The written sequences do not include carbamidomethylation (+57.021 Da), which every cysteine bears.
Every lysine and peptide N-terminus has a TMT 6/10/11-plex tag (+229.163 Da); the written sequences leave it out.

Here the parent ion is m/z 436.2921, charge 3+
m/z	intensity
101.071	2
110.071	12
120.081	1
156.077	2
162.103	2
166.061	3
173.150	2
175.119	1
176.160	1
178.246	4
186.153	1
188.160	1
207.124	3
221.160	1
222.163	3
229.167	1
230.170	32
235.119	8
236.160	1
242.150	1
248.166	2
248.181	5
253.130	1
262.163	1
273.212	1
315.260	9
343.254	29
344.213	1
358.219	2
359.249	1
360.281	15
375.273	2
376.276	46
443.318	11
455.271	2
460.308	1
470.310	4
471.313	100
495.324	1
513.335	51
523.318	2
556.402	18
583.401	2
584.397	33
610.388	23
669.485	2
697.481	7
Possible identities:
1. LQLLPHK (99%)
PTMs: only the fixed ones
Explained intensity: 85%
Bonds covered: 6 of 6
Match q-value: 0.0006
Protein: Quinone oxidoreductase-like protein 1 (CRYZL1, O95825)
Protein positions: 239-245
Order not fixed by the main ion series: none
Matched peaks:
101.071	imm Q
110.071	imm H
207.124	internal PH-CO
230.170	intact tag
235.119	internal PH
242.150	internal QL
315.260	a1
343.254	b1
359.249	y1-NH3
376.276	y1
443.318	a2
471.313	b2
495.324	y2-H2O
513.335	y2
556.402	a3
584.397	b3
610.388	y3
669.485	a4
697.481	b4

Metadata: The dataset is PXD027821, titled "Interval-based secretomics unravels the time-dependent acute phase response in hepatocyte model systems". Sample species: Homo sapiens. Sample details: material: secretome (cell culture supernatant). The proteins were cleaved with trypsin. Measured on Q Exactive.